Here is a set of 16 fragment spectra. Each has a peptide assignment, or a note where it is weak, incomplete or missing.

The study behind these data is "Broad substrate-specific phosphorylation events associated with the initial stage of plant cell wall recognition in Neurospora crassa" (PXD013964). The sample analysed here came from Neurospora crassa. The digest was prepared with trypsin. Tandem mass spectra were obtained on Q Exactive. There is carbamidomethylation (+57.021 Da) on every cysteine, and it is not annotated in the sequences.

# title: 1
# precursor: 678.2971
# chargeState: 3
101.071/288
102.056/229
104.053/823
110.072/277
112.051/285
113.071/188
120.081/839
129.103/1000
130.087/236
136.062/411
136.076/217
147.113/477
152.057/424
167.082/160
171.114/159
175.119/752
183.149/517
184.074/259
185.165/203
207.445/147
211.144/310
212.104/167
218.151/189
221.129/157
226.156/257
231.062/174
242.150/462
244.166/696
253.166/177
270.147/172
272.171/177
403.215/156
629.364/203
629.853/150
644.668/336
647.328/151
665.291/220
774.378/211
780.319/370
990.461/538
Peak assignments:
147.11,y1 +K
244.17,y2 +P
129.10,y1-H2O
130.09,y1-NH3
226.16,y2-H2O
101.07,Imm-Q
102.06,Imm-E
104.05,Imm-M
120.08,Imm-F
Sequences that fit:
1. T(ph)FTNDNMQMDGVIEIPK: doubtful
2. TFT(ph)NDNMQMDGVIEIPK: doubtful
The site of the modification is ambiguous.

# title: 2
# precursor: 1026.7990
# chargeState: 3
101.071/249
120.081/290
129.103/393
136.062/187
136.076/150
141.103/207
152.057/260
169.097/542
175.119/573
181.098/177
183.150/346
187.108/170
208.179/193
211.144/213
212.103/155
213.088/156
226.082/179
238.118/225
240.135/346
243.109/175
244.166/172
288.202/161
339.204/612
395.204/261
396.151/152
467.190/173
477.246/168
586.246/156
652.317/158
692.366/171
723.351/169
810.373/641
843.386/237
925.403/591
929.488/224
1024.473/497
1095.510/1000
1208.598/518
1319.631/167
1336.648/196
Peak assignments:
175.12,y1 +R
395.20,y3 +YG
723.35,y6 +AQE
810.37,y7 +S
925.40,y8 +D
1024.47,y9 +V
1095.51,y10 +A
1208.60,y11 +I
1336.65,y12 +Q
243.11,b2 +QN
1319.63,y12-NH3
226.08,b2-NH3
586.25,b6-NH3
843.39,b8-NH3
101.07,a1
183.15,PL-CO internal
211.14,PL internal
339.20,PLQ internal
136.08,Imm-Y
Sequences that fit:
1. QNSTATKEPS(ph)VAGT(ph)PLQIAVDSAQEYGR: leaning

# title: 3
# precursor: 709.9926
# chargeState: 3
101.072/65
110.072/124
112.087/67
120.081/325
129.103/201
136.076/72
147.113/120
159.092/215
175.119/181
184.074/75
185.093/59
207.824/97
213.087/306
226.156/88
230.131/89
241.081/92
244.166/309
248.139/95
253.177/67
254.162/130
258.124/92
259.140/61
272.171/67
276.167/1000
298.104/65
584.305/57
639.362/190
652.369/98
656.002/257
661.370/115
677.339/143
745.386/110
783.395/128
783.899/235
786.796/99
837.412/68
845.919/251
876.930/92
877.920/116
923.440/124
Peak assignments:
175.12,y1 +R
276.17,y2 +T
745.39,y7
254.16,b2 +RP
259.14,y2-NH3
877.92,b16-H3PO4^2
677.34,prec-H3PO4^3
112.09,Imm-R-NH3
136.08,Imm-Y
Sequences that fit:
1. RPNSRPTS(ph)PM(ox)YPGSLDTR: tentative
2. RPNS(ph)RPTSPM(ox)YPGSLDTR: doubtful
3. RPNSRPT(ph)SPM(ox)YPGSLDTR: doubtful
The site of the modification is ambiguous.

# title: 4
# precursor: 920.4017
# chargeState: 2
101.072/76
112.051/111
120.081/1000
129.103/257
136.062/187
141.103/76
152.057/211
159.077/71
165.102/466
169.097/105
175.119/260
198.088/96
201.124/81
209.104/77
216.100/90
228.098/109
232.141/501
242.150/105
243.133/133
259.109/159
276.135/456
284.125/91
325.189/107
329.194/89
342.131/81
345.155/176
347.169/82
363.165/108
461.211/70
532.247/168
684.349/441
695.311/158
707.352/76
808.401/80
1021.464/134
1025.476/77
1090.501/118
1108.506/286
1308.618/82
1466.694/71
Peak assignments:
175.12,y1 +R
232.14,y2 +G
347.17,y3 +D
461.21,y4 +N
532.25,y5 +A
695.31,y6 +Y
808.40,y7 +I
276.14,b2 +FQ
363.17,b3 +S
1021.46,y10-H3PO4
1108.51,y11-H3PO4
1308.62,y13-H3PO4
1466.69,y15-H3PO4
259.11,b2-NH3
345.16,b3-H2O
159.08,SA internal
198.09,QS-H2O internal
201.12,SI internal
216.10,QS internal
101.07,Imm-Q
120.08,Imm-F
Sequences that fit:
1. FQSASISGS(ph)SIYANDGR: tentative
2. FQSASISGSS(ph)IYANDGR: tentative
3. FQSASIS(ph)GSSIYANDGR: doubtful
The site of the modification is ambiguous.
Taxon: Neurospora crassa

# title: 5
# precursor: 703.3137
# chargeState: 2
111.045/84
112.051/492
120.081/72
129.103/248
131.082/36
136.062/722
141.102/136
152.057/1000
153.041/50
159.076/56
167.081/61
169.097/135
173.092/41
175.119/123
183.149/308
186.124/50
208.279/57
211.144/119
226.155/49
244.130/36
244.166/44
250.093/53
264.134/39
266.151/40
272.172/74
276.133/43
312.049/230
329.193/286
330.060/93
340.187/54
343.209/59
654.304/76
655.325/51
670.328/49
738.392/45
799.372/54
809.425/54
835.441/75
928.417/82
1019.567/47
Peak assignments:
175.12,y1 +R
329.19,y3 +PG
169.10,b2 +PA
266.15,b3 +P
670.33,y7-H3PO4
799.37,y8-H3PO4
928.42,y9-H3PO4
141.10,a2
Sequences that fit:
1. PAPIEEGS(ph)NTPGR with an M+1 precursor: fairly confident

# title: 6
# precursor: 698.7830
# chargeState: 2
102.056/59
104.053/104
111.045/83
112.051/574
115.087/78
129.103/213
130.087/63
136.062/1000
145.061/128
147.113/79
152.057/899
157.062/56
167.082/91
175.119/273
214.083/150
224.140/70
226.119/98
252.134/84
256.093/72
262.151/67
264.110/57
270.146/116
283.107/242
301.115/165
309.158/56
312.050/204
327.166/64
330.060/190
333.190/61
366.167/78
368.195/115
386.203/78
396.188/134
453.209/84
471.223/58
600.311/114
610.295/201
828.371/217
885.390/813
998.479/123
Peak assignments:
175.12,y1 +R
262.15,y2 +S
333.19,y3 +A
610.30,y6 +GGY
828.37,y8 +MS
885.39,y9 +G
998.48,y10 +L
145.06,b2 +SG
214.08,b3-H3PO4
301.12,b4-H3PO4
471.22,b6-H3PO4
104.05,Imm-M
Sequences that fit:
1. SGS(ph)SLGMSGGYASR: leaning
2. SGSS(ph)LGMSGGYASR: doubtful
3. S(ph)GSSLGMSGGYASR: doubtful
The site of the modification is ambiguous.
Taxon: Neurospora crassa

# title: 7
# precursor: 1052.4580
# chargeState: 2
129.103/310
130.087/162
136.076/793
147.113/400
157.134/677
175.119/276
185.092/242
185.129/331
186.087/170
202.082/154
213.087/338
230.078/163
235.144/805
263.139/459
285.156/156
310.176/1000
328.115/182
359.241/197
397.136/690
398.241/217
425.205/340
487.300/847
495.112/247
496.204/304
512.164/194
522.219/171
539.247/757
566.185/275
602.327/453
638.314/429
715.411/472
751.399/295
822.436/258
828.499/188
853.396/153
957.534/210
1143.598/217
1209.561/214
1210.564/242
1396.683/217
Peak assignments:
175.12,y1 +R
359.24,y3 +AL
487.30,y5 +GA
602.33,y6 +D
715.41,y7 +I
828.50,y8 +I
957.53,y9 +E
1143.60,y11 +GE
263.14,b2 +YV
235.14,a2
285.16,VAN internal
136.08,Imm-Y
Sequences that fit:
1. YVANSGSS(ph)DGEEIIDGAALR: tentative
2. YVANSGS(ph)SDGEEIIDGAALR: doubtful
3. YVANS(ph)GSSDGEEIIDGAALR: doubtful
The site of the modification is ambiguous.
Taxon: Neurospora crassa

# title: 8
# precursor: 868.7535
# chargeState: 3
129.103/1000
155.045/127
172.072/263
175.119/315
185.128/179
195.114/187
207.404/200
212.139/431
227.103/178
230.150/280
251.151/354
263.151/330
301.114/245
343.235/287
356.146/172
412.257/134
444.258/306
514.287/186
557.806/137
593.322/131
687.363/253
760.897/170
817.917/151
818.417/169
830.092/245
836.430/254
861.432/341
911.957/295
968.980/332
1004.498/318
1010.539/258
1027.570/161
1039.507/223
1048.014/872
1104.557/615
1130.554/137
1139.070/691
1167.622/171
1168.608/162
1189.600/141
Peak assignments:
175.12,y1 +R
444.26,y4 +PAT
1027.57,y10
514.29,y10^2
557.81,y11^2 +S
593.32,y12^2 +A
687.36,y14^2 +ST
760.90,y15^2 +F
817.92,y16^2 +N
861.43,y17^2 +S
911.96,y18^2 +T
968.98,y19^2 +N
1004.50,y20^2 +A
1048.01,y21^2 +S
1104.56,y22^2 +I
230.15,b2 +KT
1010.54,y10-NH3
1167.62,y12-H2O
1168.61,y12-NH3
1039.51,y21-NH3^2
1139.07,y23-H3PO4^2
1189.60,y24-H3PO4^2
212.14,b2-H2O
412.26,b4-H3PO4
818.42,y16^2 iso1
Sequences that fit:
1. KTS(ph)ISANTSNFSTASPATASRPATR: fairly confident
Taxon: Neurospora crassa

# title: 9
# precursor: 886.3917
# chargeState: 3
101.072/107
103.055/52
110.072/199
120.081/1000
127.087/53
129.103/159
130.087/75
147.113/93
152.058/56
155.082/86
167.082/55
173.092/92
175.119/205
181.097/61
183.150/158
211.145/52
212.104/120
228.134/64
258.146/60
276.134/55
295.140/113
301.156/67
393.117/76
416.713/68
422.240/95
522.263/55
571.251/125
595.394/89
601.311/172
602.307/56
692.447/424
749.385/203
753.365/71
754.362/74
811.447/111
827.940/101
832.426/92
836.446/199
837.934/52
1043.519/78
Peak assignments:
147.11,y1 +K
422.24,y3 +FQ
749.39,y6 +PTE
571.25,y9^2 +PNT(ph)
173.09,b2 +AT
129.10,y1-H2O
130.09,y1-NH3
258.15,y2-NH3
832.43,y7-H3PO4
416.71,y7-H3PO4^2
1043.52,y9-H3PO4
522.26,y9-H3PO4^2
155.08,b2-H2O
212.10,PN internal
276.13,FQ internal
393.12,PNT(ph) internal
101.07,Imm-Q
120.08,Imm-F
Sequences that fit:
1. ATSTFGPPSGFDFGFPNT(ph)PTEFQK: fairly confident
Taxon: Neurospora crassa

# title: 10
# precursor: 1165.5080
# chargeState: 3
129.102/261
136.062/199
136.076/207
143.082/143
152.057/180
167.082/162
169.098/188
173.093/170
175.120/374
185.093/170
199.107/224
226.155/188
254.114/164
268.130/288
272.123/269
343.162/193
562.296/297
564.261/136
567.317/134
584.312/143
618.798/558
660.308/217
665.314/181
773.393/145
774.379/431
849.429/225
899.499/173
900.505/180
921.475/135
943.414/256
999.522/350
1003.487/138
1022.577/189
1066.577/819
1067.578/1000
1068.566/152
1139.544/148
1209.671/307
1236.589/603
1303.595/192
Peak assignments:
175.12,y1 +R
562.30,y5
774.38,y7 +PD
999.52,y9 +PK
1209.67,y11 +PL
660.31,y6-NH3
1303.60,y25-H2O^2
272.12,b3-H2O
343.16,b4-H2O
Sequences that fit:
1. STTAAEET(ph)PAALSDDGEDDDDVPLPKPDAQSTR: doubtful
2. STTAAEETPAALS(ph)DDGEDDDDVPLPKPDAQSTR: doubtful
3. S(ph)TTAAEETPAALSDDGEDDDDVPLPKPDAQSTR: doubtful
The site of the modification is ambiguous.

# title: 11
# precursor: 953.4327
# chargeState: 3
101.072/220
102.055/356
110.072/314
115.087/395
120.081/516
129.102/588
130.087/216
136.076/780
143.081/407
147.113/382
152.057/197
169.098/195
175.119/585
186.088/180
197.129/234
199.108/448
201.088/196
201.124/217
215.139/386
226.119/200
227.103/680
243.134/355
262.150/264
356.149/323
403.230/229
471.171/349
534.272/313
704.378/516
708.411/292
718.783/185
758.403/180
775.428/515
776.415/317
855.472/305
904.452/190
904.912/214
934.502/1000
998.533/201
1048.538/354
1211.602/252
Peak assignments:
175.12,y1 +R
708.41,y6
934.50,y8 +PE
1048.54,y9 +N
1211.60,y10 +Y
243.13,b2 +EL
102.06,a1
215.14,a2
110.07,Imm-H
136.08,Imm-Y
Sequences that fit:
1. ELLS(ph)GTHESGNEEALYNPETGVLYR: tentative
2. ELLSGTHES(ph)GNEEALYNPETGVLYR: doubtful
3. ELLSGT(ph)HESGNEEALYNPETGVLYR: doubtful
The site of the modification is ambiguous.
Taxon: Neurospora crassa

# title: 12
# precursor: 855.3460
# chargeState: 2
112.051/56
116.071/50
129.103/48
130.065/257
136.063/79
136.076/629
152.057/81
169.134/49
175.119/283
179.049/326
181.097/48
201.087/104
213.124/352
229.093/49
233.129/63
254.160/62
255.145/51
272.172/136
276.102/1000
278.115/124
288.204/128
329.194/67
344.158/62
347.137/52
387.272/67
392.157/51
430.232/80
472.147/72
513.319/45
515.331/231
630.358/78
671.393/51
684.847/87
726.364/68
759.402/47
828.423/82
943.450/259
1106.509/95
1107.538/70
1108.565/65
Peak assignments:
175.12,y1 +R
288.20,y2 +L
387.27,y3 +V
515.33,y5 +GA
630.36,y6 +D
759.40,y7 +E
278.12,b3 +GGY
392.16,b4 +N
828.42,y8-H3PO4
943.45,y9-H3PO4
1106.51,y10-H3PO4
136.08,Imm-Y
Sequences that fit:
1. GGYNNYDS(ph)EDGAVLR: confident
Taxon: Neurospora crassa

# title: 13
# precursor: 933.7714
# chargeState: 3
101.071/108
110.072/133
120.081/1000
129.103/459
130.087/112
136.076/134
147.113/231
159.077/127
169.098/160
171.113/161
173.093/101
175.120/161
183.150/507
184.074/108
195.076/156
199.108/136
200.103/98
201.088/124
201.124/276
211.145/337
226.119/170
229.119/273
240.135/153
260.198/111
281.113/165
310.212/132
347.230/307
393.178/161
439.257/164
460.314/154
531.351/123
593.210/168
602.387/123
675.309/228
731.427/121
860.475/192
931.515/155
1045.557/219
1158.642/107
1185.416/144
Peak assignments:
147.11,y1 +K
260.20,y2 +L
347.23,y3 +S
460.31,y4 +L
531.35,y5 +A
602.39,y6 +A
731.43,y7 +E
860.48,y8 +E
931.52,y9 +A
1045.56,y10 +N
1158.64,y11 +L
129.10,y1-H2O
130.09,y1-NH3
1185.42,b12-H2O
240.14,PAA internal
310.21,PIV internal
439.26,PIVE internal
Sequences that fit:
1. STPT(ph)PAASGTAT(ph)PIVELNAEEAALSLK: doubtful
2. ST(ph)PTPAASGTAT(ph)PIVELNAEEAALSLK: doubtful
3. ST(ph)PT(ph)PAASGTATPIVELNAEEAALSLK: doubtful
4. STPT(ph)PAAS(ph)GTATPIVELNAEEAALSLK: doubtful
The site of the modification is ambiguous.

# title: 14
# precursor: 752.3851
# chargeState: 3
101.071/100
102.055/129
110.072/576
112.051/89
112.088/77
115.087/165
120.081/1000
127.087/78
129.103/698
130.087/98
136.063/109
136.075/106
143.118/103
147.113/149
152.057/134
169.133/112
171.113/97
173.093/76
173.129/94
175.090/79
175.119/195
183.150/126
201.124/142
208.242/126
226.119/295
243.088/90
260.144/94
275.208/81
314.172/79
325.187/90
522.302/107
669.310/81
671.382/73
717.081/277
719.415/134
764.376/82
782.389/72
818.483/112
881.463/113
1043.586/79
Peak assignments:
147.11,y1 +K
275.21,y2 +K
719.42,y6
818.48,y7 +V
1043.59,y9 +PQ
522.30,y9^2
669.31,b6
782.39,b7 +L
881.46,b8 +V
129.10,y1-H2O
130.09,y1-NH3
764.38,b7-H2O
175.09,a2
314.17,AEI internal
325.19,PQV internal
101.07,Imm-Q
102.06,Imm-E
110.07,Imm-H
Sequences that fit:
1. AMLEHSLVESDPQVAEIMKK: fairly confident
Taxon: Neurospora crassa

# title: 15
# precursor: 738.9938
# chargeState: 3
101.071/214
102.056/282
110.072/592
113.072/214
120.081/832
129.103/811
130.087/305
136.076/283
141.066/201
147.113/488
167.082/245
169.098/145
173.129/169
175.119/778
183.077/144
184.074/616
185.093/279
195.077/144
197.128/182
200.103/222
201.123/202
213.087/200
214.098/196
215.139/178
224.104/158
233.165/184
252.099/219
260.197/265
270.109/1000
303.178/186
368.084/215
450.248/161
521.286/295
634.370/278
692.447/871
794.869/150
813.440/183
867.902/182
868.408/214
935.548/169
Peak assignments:
147.11,y1 +K
260.20,y2 +L
867.90,y14^2
368.08,b3 +S(ph)AE
129.10,y1-H2O
130.09,y1-NH3
141.07,b2-H3PO4
270.11,b3-H3PO4
102.06,Imm-E
120.08,Imm-F
136.08,Imm-Y
868.41,y14^2 iso1
Sequences that fit:
1. S(ph)AEIFGDDKDRFSYDELK: fairly confident
Taxon: Neurospora crassa

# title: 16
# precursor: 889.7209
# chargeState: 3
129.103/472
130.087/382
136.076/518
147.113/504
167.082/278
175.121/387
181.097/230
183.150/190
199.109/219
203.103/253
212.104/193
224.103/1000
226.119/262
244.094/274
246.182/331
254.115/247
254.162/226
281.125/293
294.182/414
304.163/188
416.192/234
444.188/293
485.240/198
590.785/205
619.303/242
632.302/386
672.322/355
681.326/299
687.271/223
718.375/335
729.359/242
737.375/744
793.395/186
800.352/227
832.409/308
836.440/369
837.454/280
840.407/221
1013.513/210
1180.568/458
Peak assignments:
175.12,y1 +R
619.30,y5
718.38,y6 +V
832.41,y7 +N
485.24,y8^2 +H
1180.57,y10 +PN
590.79,y10^2
632.30,y11-H3PO4^2
737.38,y13-H3PO4^2
167.08,b2-H3PO4
224.10,b3-H3PO4
281.13,b4-H3PO4
444.19,b5-H3PO4
687.27,b7-H3PO4
800.35,b8-H3PO4
181.10,PT-H2O internal
199.11,PT internal
212.10,PN internal
244.09,QD internal
136.08,Imm-Y
Sequences that fit:
1. S(ph)PGGYQDIPTPIT(ph)PNHNVAMNQR: confident
Taxon: Neurospora crassa